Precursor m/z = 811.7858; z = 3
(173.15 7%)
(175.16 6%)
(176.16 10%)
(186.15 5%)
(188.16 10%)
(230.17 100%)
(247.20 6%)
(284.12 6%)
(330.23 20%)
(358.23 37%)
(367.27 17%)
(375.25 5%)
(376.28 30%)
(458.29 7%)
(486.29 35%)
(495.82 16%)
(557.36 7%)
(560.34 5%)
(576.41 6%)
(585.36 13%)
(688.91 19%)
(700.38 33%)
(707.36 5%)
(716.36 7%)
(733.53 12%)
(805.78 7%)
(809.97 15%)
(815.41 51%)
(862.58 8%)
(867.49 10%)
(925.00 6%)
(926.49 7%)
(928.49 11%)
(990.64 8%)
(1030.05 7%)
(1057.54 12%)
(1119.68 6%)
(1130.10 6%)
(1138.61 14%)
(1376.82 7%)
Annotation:
230.17 whole tag
330.23 a(1)
358.23 b(1)
367.27 y(2)^2
376.28 y(1)
458.29 a(2)
486.29 b(2)
495.82 y(4)^2
557.36 a(3)
560.34 y(5)^2
585.36 b(3)
688.91 y(8)^2
700.38 b(4)
733.53 y(2)
805.78 p-H2O^3
809.97 y(10)^2
815.41 b(5)
862.58 y(3)
867.49 y(11)^2
925.00 y(12)^2
928.49 b(6)
990.64 y(4)
1030.05 y(14)-NH3^2
1057.54 b(7)
1119.68 y(5)
1376.82 y(8)
Call: [TMT6plex]-QQVDDLEGSLEQEK[TMT6plex]K[TMT6plex]
P(correct): 99%
Runners-up: -
Modified residues: a TMT 6/10/11-plex tag on the N-terminus, a TMT 6/10/11-plex tag on K14 and a TMT 6/10/11-plex tag on K15; Elemental formula: C96[13C]12H180N23[15N]3O36; Calculated monoisotopic mass: 2432.3367 Da; Mass error: -0.5 ppm; Matched intensity: 83%; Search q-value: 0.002; Measured neutral mass: 2432.336 Da; Termini: one end was not made by the enzyme; Order not shown by the fragments: G8-L10

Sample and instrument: The sample under study is from Mus musculus. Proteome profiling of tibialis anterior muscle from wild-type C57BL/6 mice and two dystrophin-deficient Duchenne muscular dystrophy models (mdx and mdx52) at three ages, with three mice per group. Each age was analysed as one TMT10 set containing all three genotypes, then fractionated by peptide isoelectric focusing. The sample: strain: C57BL/6 background; material: tibialis anterior muscle; health: mixed: healthy and Duchenne muscular dystrophy models; time: 16 weeks of age; multiplexed genotypes: wild type, mdx, mdx52 (3 mice each); fraction: IEF fraction 32. Enzymatic digestion was performed using trypsin. Mass spectrometer Q Exactive, fragmentation HCD.